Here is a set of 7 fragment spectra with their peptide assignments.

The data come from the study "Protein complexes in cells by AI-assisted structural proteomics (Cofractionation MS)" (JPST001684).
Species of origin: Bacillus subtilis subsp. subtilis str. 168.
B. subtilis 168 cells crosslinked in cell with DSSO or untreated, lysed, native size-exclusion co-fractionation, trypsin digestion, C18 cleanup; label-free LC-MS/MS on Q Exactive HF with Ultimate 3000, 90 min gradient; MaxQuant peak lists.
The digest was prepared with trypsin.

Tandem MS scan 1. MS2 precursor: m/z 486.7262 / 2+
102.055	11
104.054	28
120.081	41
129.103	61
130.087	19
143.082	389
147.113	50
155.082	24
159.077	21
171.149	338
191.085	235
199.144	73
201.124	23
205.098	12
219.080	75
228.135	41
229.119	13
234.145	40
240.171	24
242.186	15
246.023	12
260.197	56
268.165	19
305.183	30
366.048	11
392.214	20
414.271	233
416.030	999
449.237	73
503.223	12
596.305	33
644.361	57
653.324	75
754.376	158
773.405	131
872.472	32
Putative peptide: SMTGFGSASK
Confidence: very high, 99%
Calculated monoisotopic mass: 971.4382 Da
Matched intensity: 27%
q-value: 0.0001
Residues whose order the peaks leave open: S1-M2
Peak identities:
102.055	11	none
104.054	28	M immonium
120.081	41	F immonium
129.103	61	y1-H2O
130.087	19	y1-NH3
143.082	389	none
147.113	50	y1
155.082	24	none
159.077	21	none
171.149	338	none
191.085	235	a2
199.144	73	none
201.124	23	none
205.098	12	none
219.080	75	b2
228.135	41	none
229.119	13	none
234.145	40	y2
240.171	24	none
242.186	15	none
246.023	12	none
260.197	56	none
268.165	19	none
305.183	30	y3
366.048	11	none
392.214	20	y4
414.271	233	none
416.030	999	none
449.237	73	y5
503.223	12	none
596.305	33	y6
644.361	57	none
653.324	75	y7
754.376	158	y8
773.405	131	none
872.472	32	none

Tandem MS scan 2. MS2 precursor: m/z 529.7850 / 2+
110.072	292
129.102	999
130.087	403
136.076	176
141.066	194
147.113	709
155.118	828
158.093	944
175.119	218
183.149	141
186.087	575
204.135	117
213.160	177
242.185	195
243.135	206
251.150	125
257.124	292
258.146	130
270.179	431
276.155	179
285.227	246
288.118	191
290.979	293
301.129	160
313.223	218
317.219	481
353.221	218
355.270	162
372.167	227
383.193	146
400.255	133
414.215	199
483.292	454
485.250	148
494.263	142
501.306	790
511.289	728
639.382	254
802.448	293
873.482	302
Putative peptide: NAAYHIIEK
Confidence: very high, 99%
Calculated monoisotopic mass: 1057.5556 Da
Matched intensity: 47%
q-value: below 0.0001
Residues whose order the peaks leave open: N1-A2, H5-I7
Peak identities:
110.072	292	H immonium
129.102	999	y1-H2O
130.087	403	y1-NH3
136.076	176	Y immonium
141.066	194	none
147.113	709	y1
155.118	828	none
158.093	944	a2
175.119	218	none
183.149	141	none
186.087	575	b2
204.135	117	none
213.160	177	none
242.185	195	none
243.135	206	none
251.150	125	none
257.124	292	b3
258.146	130	y2-H2O
270.179	431	none
276.155	179	y2
285.227	246	none
288.118	191	none
290.979	293	none
301.129	160	none
313.223	218	none
317.219	481	none
353.221	218	none
355.270	162	none
372.167	227	int(AYH)
383.193	146	none
400.255	133	none
414.215	199	int(YHI)
483.292	454	none
485.250	148	int(AYHI)
494.263	142	none
501.306	790	none
511.289	728	none
639.382	254	y5
802.448	293	y6
873.482	302	y7

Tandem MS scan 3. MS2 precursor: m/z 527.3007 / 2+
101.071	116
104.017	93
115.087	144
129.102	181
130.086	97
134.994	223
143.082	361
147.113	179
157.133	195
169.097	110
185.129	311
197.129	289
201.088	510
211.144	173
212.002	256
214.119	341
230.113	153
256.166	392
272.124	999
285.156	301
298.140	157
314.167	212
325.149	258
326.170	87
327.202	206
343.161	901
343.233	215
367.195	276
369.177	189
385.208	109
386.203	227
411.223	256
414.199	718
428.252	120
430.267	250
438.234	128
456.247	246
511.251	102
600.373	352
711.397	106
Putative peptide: (-17.03)-QITQGLSPVK
Confidence: very high, 99%
Calculated monoisotopic mass: 1052.5866 Da
Matched intensity: 19%
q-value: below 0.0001
Residues whose order the peaks leave open: Q1-T3, P8-V9
Peak identities:
101.071	116	Q immonium
104.017	93	none
115.087	144	none
129.102	181	y1-H2O
130.086	97	y1-NH3
134.994	223	none
143.082	361	none
147.113	179	y1
157.133	195	none
169.097	110	none
185.129	311	none
197.129	289	a2
201.088	510	none
211.144	173	none
212.002	256	none
214.119	341	none
230.113	153	none
256.166	392	none
272.124	999	none
285.156	301	none
298.140	157	none
314.167	212	none
325.149	258	none
326.170	87	b3
327.202	206	none
343.161	901	none
343.233	215	y3
367.195	276	none
369.177	189	none
385.208	109	none
386.203	227	none
411.223	256	none
414.199	718	none
428.252	120	none
430.267	250	y4
438.234	128	none
456.247	246	none
511.251	102	b5
600.373	352	y6
711.397	106	y7-NH3

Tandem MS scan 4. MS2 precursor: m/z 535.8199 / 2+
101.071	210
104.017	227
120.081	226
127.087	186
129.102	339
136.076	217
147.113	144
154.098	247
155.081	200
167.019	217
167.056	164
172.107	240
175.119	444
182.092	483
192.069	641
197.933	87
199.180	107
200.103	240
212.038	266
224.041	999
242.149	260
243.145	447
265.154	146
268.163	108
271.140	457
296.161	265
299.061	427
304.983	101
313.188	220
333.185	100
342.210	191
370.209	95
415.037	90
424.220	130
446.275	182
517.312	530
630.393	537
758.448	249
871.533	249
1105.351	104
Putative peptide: QALQLALSAR
Confidence: very high, 99%
Calculated monoisotopic mass: 1069.6244 Da
Matched intensity: 38%
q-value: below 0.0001
Residues whose order the peaks leave open: Q1-A2, S8-A9
Peak identities:
101.071	210	a1
104.017	227	none
120.081	226	none
127.087	186	none
129.102	339	none
136.076	217	none
147.113	144	none
154.098	247	none
155.081	200	none
167.019	217	none
167.056	164	none
172.107	240	a2
175.119	444	y1
182.092	483	b2-H2O
192.069	641	none
197.933	87	none
199.180	107	none
200.103	240	b2
212.038	266	none
224.041	999	none
242.149	260	none
243.145	447	none
265.154	146	none
268.163	108	none
271.140	457	none
296.161	265	b3-NH3
299.061	427	none
304.983	101	none
313.188	220	b3
333.185	100	y3
342.210	191	none
370.209	95	none
415.037	90	none
424.220	130	b4-NH3
446.275	182	y4
517.312	530	y5
630.393	537	y6
758.448	249	y7
871.533	249	y8
1105.351	104	none

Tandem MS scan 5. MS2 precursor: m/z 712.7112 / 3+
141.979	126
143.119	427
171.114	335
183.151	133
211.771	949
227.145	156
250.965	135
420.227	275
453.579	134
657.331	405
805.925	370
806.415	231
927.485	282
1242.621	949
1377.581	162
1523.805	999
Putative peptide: GLLNQSPIAPDHQFLTTGAR
Confidence: high, 90%
Calculated monoisotopic mass: 2135.1124 Da
Matched intensity: 57%
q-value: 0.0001
Residues whose order the peaks leave open: G1-L2, L3-Q5, P7-I8, P10-R20
Peak identities:
141.979	126	none
143.119	427	a2
171.114	335	b2
183.151	133	none
211.771	949	none
227.145	156	none
250.965	135	none
420.227	275	none
453.579	134	none
657.331	405	y12++
805.925	370	y15++
806.415	231	none
927.485	282	none
1242.621	949	y11
1377.581	162	none
1523.805	999	y14

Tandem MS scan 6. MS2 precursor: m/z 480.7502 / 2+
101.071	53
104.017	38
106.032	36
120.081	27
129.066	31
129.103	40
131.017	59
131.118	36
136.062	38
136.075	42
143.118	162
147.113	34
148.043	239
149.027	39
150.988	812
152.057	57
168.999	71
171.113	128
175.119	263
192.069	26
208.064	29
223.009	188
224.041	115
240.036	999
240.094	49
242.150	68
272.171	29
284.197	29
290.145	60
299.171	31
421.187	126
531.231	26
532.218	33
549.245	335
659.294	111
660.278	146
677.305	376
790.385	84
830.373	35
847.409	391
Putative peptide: LGIQQMDR
Confidence: very high, 99%
Calculated monoisotopic mass: 959.4859 Da
Matched intensity: 44%
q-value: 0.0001
Residues whose order the peaks leave open: none
Peak identities:
101.071	53	Q immonium
104.017	38	none
106.032	36	none
120.081	27	none
129.066	31	none
129.103	40	none
131.017	59	none
131.118	36	none
136.062	38	none
136.075	42	none
143.118	162	a2
147.113	34	none
148.043	239	none
149.027	39	none
150.988	812	none
152.057	57	none
168.999	71	none
171.113	128	b2
175.119	263	y1
192.069	26	none
208.064	29	none
223.009	188	none
224.041	115	none
240.036	999	none
240.094	49	none
242.150	68	int(IQ)
272.171	29	none
284.197	29	b3
290.145	60	y2
299.171	31	int(GIQ)
421.187	126	y3
531.231	26	y4-H2O
532.218	33	y4-NH3
549.245	335	y4
659.294	111	y5-H2O
660.278	146	y5-NH3
677.305	376	y5
790.385	84	y6
830.373	35	none
847.409	391	y7

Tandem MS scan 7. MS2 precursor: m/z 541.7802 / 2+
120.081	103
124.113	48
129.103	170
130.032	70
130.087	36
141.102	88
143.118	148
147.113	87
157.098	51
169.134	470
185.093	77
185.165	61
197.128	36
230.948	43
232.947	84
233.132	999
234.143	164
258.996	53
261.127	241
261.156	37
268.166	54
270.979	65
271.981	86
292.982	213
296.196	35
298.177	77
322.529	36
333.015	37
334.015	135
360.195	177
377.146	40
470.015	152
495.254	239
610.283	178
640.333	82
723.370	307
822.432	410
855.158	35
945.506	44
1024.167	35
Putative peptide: M(+15.99)IVIDGGFSK
Confidence: very high, 99%
Calculated monoisotopic mass: 1081.5478 Da
Matched intensity: 59%
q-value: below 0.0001
Residues whose order the peaks leave open: M1-I2, G6-F8
Peak identities:
120.081	103	F immonium
124.113	48	none
129.103	170	y1-H2O
130.032	70	none
130.087	36	y1-NH3
141.102	88	none
143.118	148	none
147.113	87	y1
157.098	51	none
169.134	470	none
185.093	77	none
185.165	61	none
197.128	36	b2-CH4SO
230.948	43	none
232.947	84	none
233.132	999	a2
234.143	164	y2
258.996	53	none
261.127	241	b2
261.156	37	none
268.166	54	none
270.979	65	none
271.981	86	none
292.982	213	none
296.196	35	b3-CH4SO
298.177	77	none
322.529	36	none
333.015	37	none
334.015	135	none
360.195	177	b3
377.146	40	int(DGGF)
470.015	152	none
495.254	239	y5
610.283	178	y6
640.333	82	none
723.370	307	y7
822.432	410	y8
855.158	35	none
945.506	44	none
1024.167	35	none